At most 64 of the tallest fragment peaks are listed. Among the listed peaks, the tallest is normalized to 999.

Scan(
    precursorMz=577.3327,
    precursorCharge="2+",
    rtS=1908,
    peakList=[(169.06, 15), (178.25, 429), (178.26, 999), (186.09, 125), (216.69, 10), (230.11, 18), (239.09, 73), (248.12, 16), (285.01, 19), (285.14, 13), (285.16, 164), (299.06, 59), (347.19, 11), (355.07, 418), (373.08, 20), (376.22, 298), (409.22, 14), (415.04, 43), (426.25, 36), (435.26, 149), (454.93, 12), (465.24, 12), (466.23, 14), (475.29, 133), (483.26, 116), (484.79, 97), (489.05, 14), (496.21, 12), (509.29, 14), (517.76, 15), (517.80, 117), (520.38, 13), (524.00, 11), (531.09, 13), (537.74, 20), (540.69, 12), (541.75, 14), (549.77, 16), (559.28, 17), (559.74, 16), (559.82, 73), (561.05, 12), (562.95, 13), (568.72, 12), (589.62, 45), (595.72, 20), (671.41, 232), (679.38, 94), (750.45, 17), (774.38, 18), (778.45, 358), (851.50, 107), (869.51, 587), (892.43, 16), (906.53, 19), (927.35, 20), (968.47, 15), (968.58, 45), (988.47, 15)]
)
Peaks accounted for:
248.12 y_2 +QT
376.22 y_3 +K
475.29 y_4 +V
671.41 y_6 +PV
869.51 y_8 +PT
435.26 y_8(2+)
968.58 y_9 +V
484.79 y_9(2+)
186.09 b_2 +GQ
285.16 b_3 +V
483.26 b_5 +PT
679.38 b_7 +PV
778.45 b_8 +V
906.53 b_9 +K
517.80 b_10(2+) +Q
230.11 y_2-H2O
851.50 y_8-H2O
426.25 y_8-H2O(2+)
169.06 b_2-NH3
465.24 b_5-H2O
466.23 b_5-NH3
509.29 b_10-NH3(2+)
750.45 a_8
Candidate peptides:
1) GQVPTPVVKQT (0.99)
Modifications: none | Chemical formula: C51H88N14O16 | Calculated monoisotopic mass: 1152.6503 Da | Mass error: +0.5 ppm | Intensity explained: 52% | Bond coverage: 7 of 10 | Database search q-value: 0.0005 | Protein's organism: Homo sapiens

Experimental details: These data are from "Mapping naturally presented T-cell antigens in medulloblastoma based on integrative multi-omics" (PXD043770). The sample is from Homo sapiens. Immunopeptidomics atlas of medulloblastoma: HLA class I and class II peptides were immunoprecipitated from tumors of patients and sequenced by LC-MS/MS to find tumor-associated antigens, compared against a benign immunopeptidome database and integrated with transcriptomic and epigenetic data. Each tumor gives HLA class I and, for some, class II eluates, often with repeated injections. Sample conditions: material: brain tumor tissue; clinical group: medulloblastoma; extract: HLA class I immunoprecipitation (W6/32). Enzyme field: none; sample not digested. The fragmentation method was CID, and the measurements were made on Orbitrap Fusion Lumos.